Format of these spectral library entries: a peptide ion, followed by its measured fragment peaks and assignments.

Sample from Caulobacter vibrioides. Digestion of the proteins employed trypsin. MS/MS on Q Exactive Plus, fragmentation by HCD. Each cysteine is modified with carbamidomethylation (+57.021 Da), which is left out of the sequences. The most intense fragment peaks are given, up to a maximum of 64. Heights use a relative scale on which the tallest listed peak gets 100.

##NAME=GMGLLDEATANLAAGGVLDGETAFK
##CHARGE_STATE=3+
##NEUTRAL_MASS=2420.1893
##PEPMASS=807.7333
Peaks
175.119   12,
186.087   42 AN internal,
189.069   17 b(2),
214.119   13 GGV internal,
228.388   19,
246.091   35 b(3),
287.133   10 TAN internal,
294.182   18 y(2),
331.180   15 a(4),
359.172   17 b(4),
365.218   17 y(3),
466.266   11 y(4),
472.253   14,
593.792   13,
652.329   65 y(6),
711.062   12,
767.355   83 y(7),
880.440   100 y(8),
979.525   16,
1055.493   14,
1056.450   16,
1073.493   53 b(11),
1093.553   89 y(11),
1164.582   60 y(12),
1235.631   14 y(13)
Probability: 90%

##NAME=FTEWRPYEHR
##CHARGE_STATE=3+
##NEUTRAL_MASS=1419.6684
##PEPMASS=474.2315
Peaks
101.072   2,
102.055   7 immonium E,
103.054   3,
110.072   4 immonium H,
112.087   3 immonium R-NH3,
113.071   3,
115.087   7,
120.081   100 immonium F,
129.066   7,
129.102   11,
136.076   3 immonium Y,
147.077   11,
157.134   3,
158.093   3 y(1)-NH3,
159.092   3 immonium W,
171.150   2,
173.128   15,
175.071   8,
175.119   30 y(1),
176.107   22,
185.128   6,
185.165   7,
186.092   3,
201.123   2,
213.122   2,
213.160   2,
221.129   12 a(2),
228.608   2,
231.115   2 b(2)-H2O,
242.149   4,
245.126   2,
249.125   2 b(2),
270.146   12,
287.150   2,
288.203   3,
300.132   2,
312.177   15 y(2),
326.163   2,
333.188   2,
359.237   2,
360.192   4,
403.248   2,
429.224   2 y(6)²⁺,
508.258   4,
516.771   39,
522.264   21 y(7)²⁺,
557.297   3,
557.796   3,
566.305   70,
577.789   3,
586.785   19 y(8)²⁺,
607.289   2,
622.841   22,
628.806   3,
637.307   24 y(9)²⁺,
666.361   3,
666.861   4,
676.335   3,
701.337   10 y(5),
729.362   11,
732.352   3,
868.430   2,
962.429   3
Probability: 99%

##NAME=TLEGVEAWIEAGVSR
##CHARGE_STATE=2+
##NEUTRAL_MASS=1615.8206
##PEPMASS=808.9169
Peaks
129.102   30,
159.091   19 immonium W,
187.144   100 a(2),
215.139   24 b(2),
228.146   19,
228.165   20,
473.289   28,
618.312   27 y(6),
731.407   29 y(7),
898.948   24,
917.481   34 y(8),
956.446   25,
988.518   35 y(9),
1117.555   71 y(10),
1273.652   24 y(12),
1402.708   29 y(13)
Probability: 99%

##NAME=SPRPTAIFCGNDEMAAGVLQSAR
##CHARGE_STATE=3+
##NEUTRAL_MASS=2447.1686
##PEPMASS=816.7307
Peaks
175.119   7 y(1),
228.133   7 AGV internal,
228.862   8,
230.077   62,
299.059   7,
329.144   10,
333.186   21 y(3),
369.141   8,
386.166   7,
440.177   29,
447.130   12 CGND internal,
457.205   11,
461.247   23 y(4),
539.245   9,
556.270   12,
574.330   69 y(5),
610.331   11 b(6),
622.353   7,
658.807   12 b(12)²⁺,
673.403   10 y(6),
695.418   8 a(7),
723.420   49 b(7),
730.420   100 y(7),
801.456   85 y(8),
870.478   41 b(8),
872.494   94 y(9),
964.472   53,
1003.533   43 y(10),
1030.514   9 b(9),
1077.560   46,
1087.538   8 b(10),
1132.583   12 y(11),
1176.614   26,
1201.560   9 b(11),
1230.630   8,
1247.618   10 y(12),
1248.657   8,
1304.683   28
Probability: 99%